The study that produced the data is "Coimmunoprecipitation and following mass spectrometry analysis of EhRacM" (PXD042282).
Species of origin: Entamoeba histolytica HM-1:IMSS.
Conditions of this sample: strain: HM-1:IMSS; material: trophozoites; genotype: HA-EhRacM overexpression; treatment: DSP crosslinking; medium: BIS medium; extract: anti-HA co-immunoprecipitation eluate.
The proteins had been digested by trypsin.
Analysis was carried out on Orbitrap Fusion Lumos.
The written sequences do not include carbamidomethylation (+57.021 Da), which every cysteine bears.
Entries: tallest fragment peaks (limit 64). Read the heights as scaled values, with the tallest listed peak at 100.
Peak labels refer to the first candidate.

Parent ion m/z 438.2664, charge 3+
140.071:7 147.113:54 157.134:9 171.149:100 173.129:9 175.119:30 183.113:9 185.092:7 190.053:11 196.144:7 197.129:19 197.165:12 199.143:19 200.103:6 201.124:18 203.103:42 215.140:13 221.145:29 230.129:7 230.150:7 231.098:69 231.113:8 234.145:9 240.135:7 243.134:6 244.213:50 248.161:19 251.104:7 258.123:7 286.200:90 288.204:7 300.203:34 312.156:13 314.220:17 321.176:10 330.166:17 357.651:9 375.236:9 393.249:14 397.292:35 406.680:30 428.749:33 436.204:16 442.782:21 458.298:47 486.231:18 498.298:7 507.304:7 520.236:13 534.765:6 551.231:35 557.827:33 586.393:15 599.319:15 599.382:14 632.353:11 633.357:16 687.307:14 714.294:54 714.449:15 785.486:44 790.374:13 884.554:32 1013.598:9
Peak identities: {"y1": 147.113, "y2": 248.161, "y4": 458.298, "y5": 586.393, "y6": 714.449, "y7": 785.486, "y7²⁺": 393.249, "y8": 884.554, "y8²⁺": 442.782, "y9": 1013.598, "y9²⁺": 507.304, "y10²⁺": 557.827, "b2": 199.143, "y2-H2O": 230.150, "y9-H2O²⁺": 498.298, "a2": 171.149, "int(VTE-H2O)": 312.156, "int(VTE)": 330.166}
Peptide candidates:
  VVTEVAQKPITK, 0.99
Modifications: none
Chemical formula: C59H105N15O18
Matched intensity: 35%